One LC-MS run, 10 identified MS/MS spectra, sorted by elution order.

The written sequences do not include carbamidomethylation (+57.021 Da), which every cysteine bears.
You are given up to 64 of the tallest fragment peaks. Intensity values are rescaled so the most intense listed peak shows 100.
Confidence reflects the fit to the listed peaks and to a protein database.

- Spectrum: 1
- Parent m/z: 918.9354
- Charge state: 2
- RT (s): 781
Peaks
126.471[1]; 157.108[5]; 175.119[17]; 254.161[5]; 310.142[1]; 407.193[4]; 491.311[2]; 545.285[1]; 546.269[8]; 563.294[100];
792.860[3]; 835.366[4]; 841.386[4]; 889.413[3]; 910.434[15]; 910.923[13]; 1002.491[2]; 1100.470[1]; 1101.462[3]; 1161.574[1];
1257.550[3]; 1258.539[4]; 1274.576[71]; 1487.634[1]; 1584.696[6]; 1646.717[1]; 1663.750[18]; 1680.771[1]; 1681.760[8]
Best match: RPPPDPVNETGHYSDR (prob. 0.90)
Calculated mass: 1835.8551 Da | Mass error: +0.6 ppm | Backbone bonds with an ion: 5 of 15
Peak annotations:
157.108,y1-H2O+
175.119,y1+
254.161,b2+
310.142,int. PPD
407.193,int. PPPD
545.285,b5-H2O+
546.269,b5-NH3+
563.294,b5+
835.366,y7+
1002.491,b9+
1257.550,y11-NH3+
1274.576,y11+
1663.750,y15-NH3+
1680.771,y15+

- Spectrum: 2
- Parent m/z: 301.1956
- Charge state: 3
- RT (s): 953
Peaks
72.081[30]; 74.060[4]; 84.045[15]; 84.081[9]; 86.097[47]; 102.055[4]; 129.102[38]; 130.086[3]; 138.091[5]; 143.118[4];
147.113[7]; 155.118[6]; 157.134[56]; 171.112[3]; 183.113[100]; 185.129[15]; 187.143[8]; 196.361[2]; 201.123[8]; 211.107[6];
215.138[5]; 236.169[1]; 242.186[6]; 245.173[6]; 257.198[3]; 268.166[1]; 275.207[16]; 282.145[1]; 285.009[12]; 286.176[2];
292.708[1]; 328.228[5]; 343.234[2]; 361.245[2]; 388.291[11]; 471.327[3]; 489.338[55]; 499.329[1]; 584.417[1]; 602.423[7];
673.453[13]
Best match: EVALTLKK (prob. 0.99)
Calculated mass: 900.5644 Da | Mass error: +0.6 ppm | Backbone bonds with an ion: 6 of 7
Peak annotations:
72.081,imm. V
74.060,y1++
84.045,imm. E-H2O
84.081,imm. K-NH3
86.097,imm. L/I
102.055,a1+
129.102,y1-H2O+
130.086,y1-NH3+
143.118,int. VA-CO
147.113,y1+
157.134,int. AL-CO
171.112,int. VA
185.129,int. AL
187.143,int. LT-CO
201.123,a2+
211.107,b2-H2O+
215.138,int. LT
236.169,y4-H2O++
242.186,int. LK
245.173,y4++
257.198,y2-H2O+
268.166,int. ALT-H2O
275.207,y2+
282.145,b3-H2O+
286.176,int. ALT
292.708,y5-H2O++
328.228,y6-H2O++
343.234,int. TLK
388.291,y3+
471.327,y4-H2O+
489.338,y4+
584.417,y5-H2O+
602.423,y5+
673.453,y6+

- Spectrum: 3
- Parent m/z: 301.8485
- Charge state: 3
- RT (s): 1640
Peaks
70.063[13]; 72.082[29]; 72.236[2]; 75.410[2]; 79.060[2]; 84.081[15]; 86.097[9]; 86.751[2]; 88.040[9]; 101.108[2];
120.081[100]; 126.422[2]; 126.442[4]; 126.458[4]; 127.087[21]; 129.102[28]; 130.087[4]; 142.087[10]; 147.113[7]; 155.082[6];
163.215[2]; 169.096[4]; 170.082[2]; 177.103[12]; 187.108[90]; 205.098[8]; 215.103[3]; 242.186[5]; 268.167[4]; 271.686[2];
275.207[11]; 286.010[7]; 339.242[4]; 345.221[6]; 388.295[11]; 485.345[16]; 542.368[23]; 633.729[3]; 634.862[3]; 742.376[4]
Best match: DVFGPLKK (prob. 0.99)
Calculated mass: 902.5226 Da | Mass error: +1.2 ppm | Backbone bonds with an ion: 6 of 7
Peak annotations:
72.082,imm. V
84.081,imm. K-NH3
86.097,imm. L/I
88.040,a1+
101.108,imm. K
120.081,imm. F
127.087,int. GP-CO
129.102,y1-H2O+
130.087,y1-NH3+
147.113,y1+
155.082,int. GP
177.103,int. FG-CO
187.108,a2+
205.098,int. FG
215.103,b2+
242.186,int. LK
268.167,int. GPL
271.686,y5++
275.207,y2+
339.242,int. PLK
345.221,y6++
388.295,y3+
485.345,y4+
542.368,y5+

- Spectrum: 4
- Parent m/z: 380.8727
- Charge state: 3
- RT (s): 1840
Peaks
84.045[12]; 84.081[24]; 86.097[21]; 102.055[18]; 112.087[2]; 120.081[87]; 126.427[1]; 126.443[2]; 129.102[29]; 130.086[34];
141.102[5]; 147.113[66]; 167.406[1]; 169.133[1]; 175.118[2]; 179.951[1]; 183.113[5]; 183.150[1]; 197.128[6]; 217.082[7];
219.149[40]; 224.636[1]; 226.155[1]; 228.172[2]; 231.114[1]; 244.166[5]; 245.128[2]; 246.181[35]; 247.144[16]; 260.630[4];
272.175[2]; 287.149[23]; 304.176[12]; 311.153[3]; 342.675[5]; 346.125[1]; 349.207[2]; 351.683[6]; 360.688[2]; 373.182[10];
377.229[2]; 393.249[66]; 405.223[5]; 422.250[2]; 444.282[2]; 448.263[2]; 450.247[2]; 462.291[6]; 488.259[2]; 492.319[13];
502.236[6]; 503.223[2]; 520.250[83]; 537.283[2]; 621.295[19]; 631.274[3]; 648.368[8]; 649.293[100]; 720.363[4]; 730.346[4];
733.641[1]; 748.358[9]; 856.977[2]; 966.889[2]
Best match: FRTDEVFVK (prob. 0.99)
Calculated mass: 1139.5975 Da | Mass error: -1.1 ppm | Backbone bonds with an ion: 7 of 8
Peak annotations:
84.045,imm. E-H2O
84.081,imm. K-NH3
102.055,imm. E
112.087,imm. R-NH3
120.081,imm. F
129.102,y1-H2O+
130.086,y1-NH3+
147.113,y1+
197.128,y3++
217.082,int. TD
219.149,int. VF-CO
228.172,y2-H2O+
246.181,y2+
247.144,int. VF
260.630,b4++
287.149,b2-NH3+
304.176,b2+
346.125,int. TDE
373.182,int. RTD
377.229,a3+
393.249,y3+
405.223,b3+
492.319,y4+
502.236,b4-H2O+
503.223,b4-NH3+
520.250,b4+
621.295,a5+
649.293,b5+
720.363,a6+
730.346,b6-H2O+
748.358,b6+

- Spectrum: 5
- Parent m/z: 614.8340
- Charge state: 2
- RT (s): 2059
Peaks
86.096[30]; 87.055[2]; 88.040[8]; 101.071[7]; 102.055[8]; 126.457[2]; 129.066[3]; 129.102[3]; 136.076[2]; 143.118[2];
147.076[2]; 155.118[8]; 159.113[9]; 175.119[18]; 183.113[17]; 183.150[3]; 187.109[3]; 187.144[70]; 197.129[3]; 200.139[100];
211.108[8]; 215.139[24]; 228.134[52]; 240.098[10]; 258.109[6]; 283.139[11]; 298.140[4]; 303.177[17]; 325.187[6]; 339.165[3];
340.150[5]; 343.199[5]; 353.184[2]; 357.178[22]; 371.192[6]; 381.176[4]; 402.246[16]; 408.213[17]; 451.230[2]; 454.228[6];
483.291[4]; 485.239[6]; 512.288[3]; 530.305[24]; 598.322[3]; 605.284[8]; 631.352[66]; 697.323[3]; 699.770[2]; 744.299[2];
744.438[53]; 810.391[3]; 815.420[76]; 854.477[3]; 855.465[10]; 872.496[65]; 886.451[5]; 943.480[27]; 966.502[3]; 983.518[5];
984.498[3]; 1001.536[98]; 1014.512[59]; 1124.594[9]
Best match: NLEQLTQVQR (prob. 0.99)
Calculated mass: 1227.6571 Da | Mass error: -3.0 ppm | Backbone bonds with an ion: 8 of 9
Peak annotations:
86.096,imm. L/I
87.055,a1+
101.071,imm. Q
102.055,imm. E
175.119,y1+
200.139,a2+
211.108,b2-NH3+
228.134,b2+
240.098,int. EQ-H2O
258.109,int. EQ
303.177,y2+
339.165,b3-H2O+
340.150,b3-NH3+
353.184,int. LEQ-H2O
357.178,b3+
371.192,int. LEQ
402.246,y3+
485.239,b4+
530.305,y4+
598.322,b5+
631.352,y5+
744.438,y6+
810.391,b7-NH3+
854.477,y7-H2O+
855.465,y7-NH3+
872.496,y7+
983.518,y8-H2O+
1001.536,y8+
Likely also present: TIAGAPIQNMGR [z=2] - b2+ 215.139, b4+ 343.199, y5+ 605.284, y7+ 815.420, y8+ 886.451, y9+ 943.480, y10+ 1014.512

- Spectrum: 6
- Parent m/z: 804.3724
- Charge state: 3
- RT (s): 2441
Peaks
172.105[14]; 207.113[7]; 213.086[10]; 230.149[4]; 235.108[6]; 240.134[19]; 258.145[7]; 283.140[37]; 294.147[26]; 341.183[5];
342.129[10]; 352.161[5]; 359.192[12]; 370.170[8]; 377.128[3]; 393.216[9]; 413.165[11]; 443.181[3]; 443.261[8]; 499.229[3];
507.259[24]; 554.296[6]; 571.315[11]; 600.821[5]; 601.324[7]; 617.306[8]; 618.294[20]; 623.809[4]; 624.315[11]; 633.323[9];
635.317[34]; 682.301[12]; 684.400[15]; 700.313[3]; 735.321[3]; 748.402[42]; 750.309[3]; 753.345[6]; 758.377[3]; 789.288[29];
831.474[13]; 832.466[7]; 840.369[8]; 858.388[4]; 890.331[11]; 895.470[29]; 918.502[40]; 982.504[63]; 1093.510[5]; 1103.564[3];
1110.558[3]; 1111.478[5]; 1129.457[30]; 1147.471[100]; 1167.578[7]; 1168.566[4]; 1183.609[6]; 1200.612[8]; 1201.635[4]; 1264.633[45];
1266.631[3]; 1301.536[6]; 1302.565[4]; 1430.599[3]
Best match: EKTPDEASSSDPGQSFIQNVM[+15.9949]K (prob. 0.99)
Calculated mass: 2410.0958 Da | Mass error: -0.2 ppm | Backbone bonds with an ion: 14 of 21
Peak annotations:
207.113,int. SF-CO
213.086,int. PD
230.149,a2+
235.108,int. SF
240.134,b2-H2O+
258.145,b2+
283.140,int. PGQ
294.147,y2+
341.183,b3-H2O+
342.129,int. PDE
359.192,b3+
370.170,int. PGQS
377.128,int. SSSD
393.216,y3+
413.165,int. PDEA
443.261,y4-CH4SO+
507.259,y4+
571.315,y5-CH4SO+
618.294,y5-NH3+
623.809,y11-H2O++
635.317,y5+
682.301,b6-H2O+
684.400,y6-CH4SO+
700.313,b6+
748.402,y6+
750.309,b15-NH3++
753.345,b7-H2O+
831.474,y7-CH4SO+
840.369,b8-H2O+
858.388,b8+
895.470,y7+
918.502,y8-CH4SO+
982.504,y8+
1110.558,y9+
1129.457,b11-H2O+
1147.471,b11+
1167.578,y10+
1264.633,y11+
1301.536,b13+

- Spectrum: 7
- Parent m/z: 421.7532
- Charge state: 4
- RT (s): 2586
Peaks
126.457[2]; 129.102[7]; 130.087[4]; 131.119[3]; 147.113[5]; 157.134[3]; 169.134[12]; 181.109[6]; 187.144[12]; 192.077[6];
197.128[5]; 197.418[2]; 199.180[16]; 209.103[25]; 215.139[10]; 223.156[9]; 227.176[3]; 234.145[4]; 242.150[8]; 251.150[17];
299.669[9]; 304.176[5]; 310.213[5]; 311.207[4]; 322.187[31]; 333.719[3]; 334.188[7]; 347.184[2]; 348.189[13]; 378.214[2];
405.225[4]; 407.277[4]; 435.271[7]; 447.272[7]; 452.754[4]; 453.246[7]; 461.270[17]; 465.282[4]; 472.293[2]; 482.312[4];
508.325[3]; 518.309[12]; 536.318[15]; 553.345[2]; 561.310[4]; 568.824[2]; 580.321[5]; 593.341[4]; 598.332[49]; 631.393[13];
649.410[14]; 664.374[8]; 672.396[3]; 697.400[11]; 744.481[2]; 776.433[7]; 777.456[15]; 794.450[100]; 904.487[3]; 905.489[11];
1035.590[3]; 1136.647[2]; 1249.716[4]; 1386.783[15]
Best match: ILAHLTLQPVHLNSK (prob. 0.99)
Calculated mass: 1682.9832 Da | Mass error: +0.3 ppm | Backbone bonds with an ion: 12 of 14
Peak annotations:
129.102,y1-H2O+
130.087,y1-NH3+
147.113,y1+
169.134,int. PV-CO
181.109,int. AH-CO
187.144,int. LT-CO
197.128,int. PV
199.180,a2+
209.103,int. AH
215.139,int. LT
223.156,int. HL-CO
227.176,b2+
234.145,y2+
242.150,int. LQ
251.150,int. HL
299.669,y5++
322.187,int. LAH
334.188,int. PVH
348.189,y3+
407.277,a4+
435.271,b4+
447.272,int. PVHL
452.754,y8-H2O++
453.246,y8-NH3++
461.270,y4+
465.282,int. HLTL
518.309,y9++
568.824,y10++
580.321,y5-H2O+
598.332,y5+
631.393,b6-H2O+
649.410,b6+
697.400,y6+
744.481,b7-H2O+
776.433,y7-H2O+
777.456,y14-NH3++
794.450,y7+
904.487,y8-H2O+
905.489,y8-NH3+
1035.590,y9+
1136.647,y10+
1249.716,y11+
1386.783,y12+

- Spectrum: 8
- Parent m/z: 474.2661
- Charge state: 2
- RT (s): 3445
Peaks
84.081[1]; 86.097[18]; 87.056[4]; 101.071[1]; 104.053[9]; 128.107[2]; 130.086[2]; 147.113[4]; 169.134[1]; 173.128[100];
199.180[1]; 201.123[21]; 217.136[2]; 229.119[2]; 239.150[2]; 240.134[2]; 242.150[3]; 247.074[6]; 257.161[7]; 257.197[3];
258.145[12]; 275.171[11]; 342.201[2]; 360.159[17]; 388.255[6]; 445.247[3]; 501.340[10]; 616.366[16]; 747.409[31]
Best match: SLMDLIQK (prob. 0.99)
Calculated mass: 946.5158 Da | Mass error: +2.0 ppm | Backbone bonds with an ion: 6 of 7
Peak annotations:
84.081,imm. K-NH3
86.097,imm. L/I
101.071,imm. Q
104.053,imm. M
130.086,y1-NH3+
147.113,y1+
173.128,a2+
201.123,b2+
229.119,int. DL
242.150,int. IQ
247.074,int. MD
257.161,y2-H2O+
258.145,y2-NH3+
275.171,y2+
342.201,int. DLI
360.159,int. LMD
388.255,y3+
501.340,y4+
616.366,y5+
747.409,y6+

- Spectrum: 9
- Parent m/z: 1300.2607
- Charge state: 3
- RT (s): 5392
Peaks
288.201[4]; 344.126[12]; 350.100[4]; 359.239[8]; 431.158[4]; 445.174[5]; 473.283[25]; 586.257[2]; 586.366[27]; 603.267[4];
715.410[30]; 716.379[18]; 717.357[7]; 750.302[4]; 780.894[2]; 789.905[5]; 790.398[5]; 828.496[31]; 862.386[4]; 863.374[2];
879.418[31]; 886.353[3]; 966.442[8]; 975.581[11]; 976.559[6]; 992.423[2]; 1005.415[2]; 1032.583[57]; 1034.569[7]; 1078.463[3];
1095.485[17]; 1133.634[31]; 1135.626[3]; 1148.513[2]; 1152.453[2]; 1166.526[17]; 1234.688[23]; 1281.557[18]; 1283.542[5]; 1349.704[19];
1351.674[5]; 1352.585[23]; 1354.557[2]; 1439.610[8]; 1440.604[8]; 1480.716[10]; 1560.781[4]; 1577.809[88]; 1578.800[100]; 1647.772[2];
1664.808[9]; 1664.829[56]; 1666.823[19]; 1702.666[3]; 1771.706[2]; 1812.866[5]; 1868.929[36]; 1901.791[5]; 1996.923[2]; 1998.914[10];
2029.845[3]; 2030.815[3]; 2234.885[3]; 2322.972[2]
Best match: KSDASNLYSEADASM[+15.9949]DSLEGFSPMDTTGFIEINAIR (prob. 0.99)
Calculated mass: 3897.7561 Da | Mass error: +1.1 ppm | Backbone bonds with an ion: 23 of 35
Peak annotations:
288.201,y2+
344.126,int. PMD
350.100,int. SM[+15.9949]D
359.239,y3+
431.158,int. SPMD
445.174,int. PMDT
473.283,y4+
586.257,b6-NH3+
586.366,y5+
603.267,b6+
715.410,y6+
780.894,y14-NH3++
828.496,y7+
862.386,b8-NH3+
879.418,b8+
886.353,b17-NH3++
966.442,b9+
975.581,y8+
1032.583,y9+
1078.463,b10-NH3+
1095.485,b10+
1133.634,y10+
1148.513,b11-H2O+
1166.526,b11+
1234.688,y11+
1281.557,b12+
1349.704,y12+
1352.585,b13+
1439.610,b14+
1440.604,b14+ iso1
1560.781,y14-NH3+
1577.809,y14+
1578.800,y14+ iso1
1647.772,y15-NH3+
1664.829,y15+
1771.706,b17-NH3+
1868.929,y17+
1901.791,b18+
2030.815,b19+

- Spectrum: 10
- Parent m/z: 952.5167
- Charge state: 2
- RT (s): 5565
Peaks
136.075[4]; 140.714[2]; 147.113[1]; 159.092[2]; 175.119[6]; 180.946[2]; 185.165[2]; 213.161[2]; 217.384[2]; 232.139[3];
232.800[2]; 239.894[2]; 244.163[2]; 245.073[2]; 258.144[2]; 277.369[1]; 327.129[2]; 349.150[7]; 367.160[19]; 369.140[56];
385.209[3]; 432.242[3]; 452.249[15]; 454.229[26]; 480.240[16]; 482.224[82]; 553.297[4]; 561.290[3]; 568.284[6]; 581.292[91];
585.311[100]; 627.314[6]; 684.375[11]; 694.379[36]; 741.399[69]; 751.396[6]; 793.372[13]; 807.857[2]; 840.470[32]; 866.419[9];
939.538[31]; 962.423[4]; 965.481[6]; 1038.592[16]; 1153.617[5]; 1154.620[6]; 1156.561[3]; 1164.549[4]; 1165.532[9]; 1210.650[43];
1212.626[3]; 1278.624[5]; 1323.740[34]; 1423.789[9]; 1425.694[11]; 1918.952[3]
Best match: [-17.0265]-QEQIVLGDVVVGVPQQGR (prob. 0.99)
Calculated mass: 1903.0163 Da | Mass error: +1.3 ppm | Backbone bonds with an ion: 13 of 17
Peak annotations:
175.119,y1+
185.165,int. IV-CO
213.161,int. IV
232.139,y2+
369.140,b3+
385.209,int. VLGD
454.229,a4+
482.224,b4+
553.297,a5+
568.284,y5-NH3+
581.292,b5+
585.311,y5+
684.375,y6+
694.379,b6+
741.399,y7+
751.396,b7+
840.470,y8+
866.419,b8+
939.538,y9+
965.481,b9+
1038.592,y10+
1153.617,y11+
1154.620,y11+ iso1
1210.650,y12+
1323.740,y13+

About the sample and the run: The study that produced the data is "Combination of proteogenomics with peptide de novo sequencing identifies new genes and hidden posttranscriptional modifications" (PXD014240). The sample was taken from Sordaria macrospora. Sample conditions: strain: R19027 (wild type); genotype: wild type; genome: PRJNA391581; material: mycelium; time: 7 days; medium: BMM liquid medium; method: trypsin digestion, pH 8. Digestion: trypsin.